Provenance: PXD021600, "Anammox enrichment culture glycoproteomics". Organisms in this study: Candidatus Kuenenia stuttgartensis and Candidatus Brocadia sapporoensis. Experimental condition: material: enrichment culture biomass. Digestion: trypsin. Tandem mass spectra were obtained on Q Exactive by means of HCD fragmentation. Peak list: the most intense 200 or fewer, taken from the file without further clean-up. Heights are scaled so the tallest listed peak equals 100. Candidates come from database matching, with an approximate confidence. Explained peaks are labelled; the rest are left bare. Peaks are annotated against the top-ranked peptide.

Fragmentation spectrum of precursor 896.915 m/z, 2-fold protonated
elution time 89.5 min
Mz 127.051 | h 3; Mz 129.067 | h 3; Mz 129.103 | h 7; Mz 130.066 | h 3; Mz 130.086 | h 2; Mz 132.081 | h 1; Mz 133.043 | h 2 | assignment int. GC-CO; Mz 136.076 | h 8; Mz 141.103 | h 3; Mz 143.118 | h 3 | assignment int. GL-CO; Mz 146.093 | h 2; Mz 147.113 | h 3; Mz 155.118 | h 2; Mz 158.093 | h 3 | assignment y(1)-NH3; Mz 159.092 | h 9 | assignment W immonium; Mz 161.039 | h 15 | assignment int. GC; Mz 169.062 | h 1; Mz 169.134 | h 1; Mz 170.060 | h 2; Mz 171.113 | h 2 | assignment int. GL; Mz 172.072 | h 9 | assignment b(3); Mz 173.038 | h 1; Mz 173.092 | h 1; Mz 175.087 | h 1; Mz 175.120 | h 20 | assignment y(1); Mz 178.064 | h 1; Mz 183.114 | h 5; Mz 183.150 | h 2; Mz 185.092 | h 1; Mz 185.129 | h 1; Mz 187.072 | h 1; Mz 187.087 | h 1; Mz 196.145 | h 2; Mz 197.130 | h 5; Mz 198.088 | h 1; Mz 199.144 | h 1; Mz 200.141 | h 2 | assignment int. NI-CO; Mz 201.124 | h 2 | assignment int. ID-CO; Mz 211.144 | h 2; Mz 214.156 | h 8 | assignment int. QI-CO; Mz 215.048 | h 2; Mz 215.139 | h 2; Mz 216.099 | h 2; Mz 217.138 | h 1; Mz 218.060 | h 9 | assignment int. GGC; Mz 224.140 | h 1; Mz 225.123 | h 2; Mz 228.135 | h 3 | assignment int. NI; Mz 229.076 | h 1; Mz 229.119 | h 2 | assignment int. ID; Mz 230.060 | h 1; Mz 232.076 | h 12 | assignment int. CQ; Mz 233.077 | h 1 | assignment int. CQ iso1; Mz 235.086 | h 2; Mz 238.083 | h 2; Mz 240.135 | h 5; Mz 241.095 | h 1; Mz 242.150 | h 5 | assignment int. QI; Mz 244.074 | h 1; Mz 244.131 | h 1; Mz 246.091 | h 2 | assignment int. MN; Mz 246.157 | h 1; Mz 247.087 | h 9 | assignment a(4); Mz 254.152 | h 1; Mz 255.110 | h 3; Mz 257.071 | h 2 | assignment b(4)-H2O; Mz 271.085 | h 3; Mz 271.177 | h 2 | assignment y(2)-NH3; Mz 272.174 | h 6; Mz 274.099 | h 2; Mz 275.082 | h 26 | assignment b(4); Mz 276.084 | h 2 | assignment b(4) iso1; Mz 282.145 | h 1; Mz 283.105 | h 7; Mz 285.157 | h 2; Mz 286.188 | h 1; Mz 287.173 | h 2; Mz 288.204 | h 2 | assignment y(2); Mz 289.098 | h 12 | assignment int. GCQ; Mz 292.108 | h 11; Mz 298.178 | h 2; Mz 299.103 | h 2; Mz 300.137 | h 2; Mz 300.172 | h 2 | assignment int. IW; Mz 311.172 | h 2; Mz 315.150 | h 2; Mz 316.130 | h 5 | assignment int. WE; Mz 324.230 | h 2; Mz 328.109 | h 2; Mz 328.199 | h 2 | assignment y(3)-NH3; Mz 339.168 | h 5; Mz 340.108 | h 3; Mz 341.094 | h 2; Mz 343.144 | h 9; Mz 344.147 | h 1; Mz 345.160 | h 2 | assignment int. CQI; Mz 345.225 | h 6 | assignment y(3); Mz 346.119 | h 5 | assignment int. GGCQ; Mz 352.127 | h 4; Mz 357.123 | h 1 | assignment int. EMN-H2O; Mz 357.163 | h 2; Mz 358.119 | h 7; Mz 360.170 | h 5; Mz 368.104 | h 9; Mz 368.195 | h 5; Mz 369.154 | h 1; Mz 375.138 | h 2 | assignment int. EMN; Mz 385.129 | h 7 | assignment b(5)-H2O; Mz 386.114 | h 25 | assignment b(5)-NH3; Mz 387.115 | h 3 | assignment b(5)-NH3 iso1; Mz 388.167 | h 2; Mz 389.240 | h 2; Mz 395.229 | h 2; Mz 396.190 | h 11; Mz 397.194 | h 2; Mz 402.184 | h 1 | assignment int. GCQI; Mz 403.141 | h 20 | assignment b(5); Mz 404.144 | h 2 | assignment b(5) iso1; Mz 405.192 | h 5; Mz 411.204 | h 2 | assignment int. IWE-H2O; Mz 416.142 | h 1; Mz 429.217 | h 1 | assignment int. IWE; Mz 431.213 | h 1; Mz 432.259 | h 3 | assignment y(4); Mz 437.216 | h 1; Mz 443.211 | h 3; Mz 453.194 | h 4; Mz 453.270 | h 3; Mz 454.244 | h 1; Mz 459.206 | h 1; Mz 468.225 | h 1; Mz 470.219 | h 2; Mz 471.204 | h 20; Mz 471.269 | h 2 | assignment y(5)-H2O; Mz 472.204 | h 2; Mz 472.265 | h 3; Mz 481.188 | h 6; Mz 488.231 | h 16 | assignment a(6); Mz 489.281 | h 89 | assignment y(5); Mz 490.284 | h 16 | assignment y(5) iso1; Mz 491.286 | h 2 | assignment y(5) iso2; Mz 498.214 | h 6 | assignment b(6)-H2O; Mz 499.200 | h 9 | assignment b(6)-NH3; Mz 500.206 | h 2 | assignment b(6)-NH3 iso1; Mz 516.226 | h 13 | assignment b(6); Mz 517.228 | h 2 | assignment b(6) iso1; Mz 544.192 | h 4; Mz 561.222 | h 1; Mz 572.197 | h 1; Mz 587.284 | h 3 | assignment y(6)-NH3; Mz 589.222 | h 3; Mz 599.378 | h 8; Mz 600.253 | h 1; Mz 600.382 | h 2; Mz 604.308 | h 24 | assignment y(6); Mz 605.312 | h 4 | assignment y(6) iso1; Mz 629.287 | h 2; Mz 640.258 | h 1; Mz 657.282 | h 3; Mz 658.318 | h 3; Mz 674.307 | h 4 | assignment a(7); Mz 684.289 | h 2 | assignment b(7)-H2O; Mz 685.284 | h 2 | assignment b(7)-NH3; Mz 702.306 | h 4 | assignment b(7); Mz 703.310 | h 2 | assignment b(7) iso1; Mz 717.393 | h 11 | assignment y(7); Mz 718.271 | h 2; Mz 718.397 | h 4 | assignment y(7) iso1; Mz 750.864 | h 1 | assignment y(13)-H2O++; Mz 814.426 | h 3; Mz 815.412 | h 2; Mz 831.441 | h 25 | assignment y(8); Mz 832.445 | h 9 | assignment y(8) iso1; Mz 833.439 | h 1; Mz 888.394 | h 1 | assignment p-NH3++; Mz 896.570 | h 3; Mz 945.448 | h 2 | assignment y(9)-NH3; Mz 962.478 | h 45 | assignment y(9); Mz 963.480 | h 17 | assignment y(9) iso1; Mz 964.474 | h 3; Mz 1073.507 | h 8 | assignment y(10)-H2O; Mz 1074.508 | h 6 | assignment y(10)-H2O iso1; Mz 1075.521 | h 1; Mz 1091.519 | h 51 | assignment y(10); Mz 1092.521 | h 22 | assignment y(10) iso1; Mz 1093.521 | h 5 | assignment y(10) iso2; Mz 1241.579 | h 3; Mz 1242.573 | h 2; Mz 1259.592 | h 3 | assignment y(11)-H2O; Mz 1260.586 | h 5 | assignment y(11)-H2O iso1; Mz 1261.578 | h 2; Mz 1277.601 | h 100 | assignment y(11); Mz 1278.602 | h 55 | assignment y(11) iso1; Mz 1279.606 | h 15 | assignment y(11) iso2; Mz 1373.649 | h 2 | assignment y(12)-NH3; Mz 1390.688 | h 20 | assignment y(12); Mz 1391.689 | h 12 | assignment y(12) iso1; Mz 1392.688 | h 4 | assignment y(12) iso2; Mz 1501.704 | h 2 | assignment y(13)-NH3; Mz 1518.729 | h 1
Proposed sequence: GGGCQIWEMNIDGSGLR
ID confidence: firm
Not ruled out: none in contention
Matched intensity: 73%
Bonds covered: 14 of 16
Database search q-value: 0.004
Protein's organism: Kuenenia stuttgartiensis
Measured neutral mass: 1791.815 Da
Residues the ladder does not order: none